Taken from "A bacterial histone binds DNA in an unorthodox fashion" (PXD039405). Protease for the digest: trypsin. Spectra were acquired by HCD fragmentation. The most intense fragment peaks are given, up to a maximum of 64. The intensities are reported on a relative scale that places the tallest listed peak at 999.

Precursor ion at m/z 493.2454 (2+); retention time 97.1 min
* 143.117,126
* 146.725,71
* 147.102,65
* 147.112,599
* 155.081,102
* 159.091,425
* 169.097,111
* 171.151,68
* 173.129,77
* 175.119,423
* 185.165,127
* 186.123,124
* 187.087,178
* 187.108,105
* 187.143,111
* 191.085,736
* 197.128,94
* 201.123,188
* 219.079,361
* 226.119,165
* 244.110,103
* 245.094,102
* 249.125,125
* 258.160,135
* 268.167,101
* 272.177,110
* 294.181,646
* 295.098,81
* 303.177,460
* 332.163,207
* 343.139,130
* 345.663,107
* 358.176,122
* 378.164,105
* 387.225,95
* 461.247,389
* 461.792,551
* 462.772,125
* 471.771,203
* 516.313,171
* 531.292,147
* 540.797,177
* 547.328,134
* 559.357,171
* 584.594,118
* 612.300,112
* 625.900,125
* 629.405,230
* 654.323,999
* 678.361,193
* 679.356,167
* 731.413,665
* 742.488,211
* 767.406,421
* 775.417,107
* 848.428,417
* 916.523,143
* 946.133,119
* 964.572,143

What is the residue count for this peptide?
It contains 8 residues.

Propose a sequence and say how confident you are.
1. M[Oxidation]AISSWFK: 95%

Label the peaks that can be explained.
y1 at 147.112 | b2-CH4SO at 155.081 | imm. W at 159.091 | a2 at 191.085 | b2 at 219.079 | b3-CH4SO at 268.167 | y2 at 294.181 | b3 at 332.163 | p-CH4SO^2 at 461.247 | y5 at 654.323 | y6 at 767.406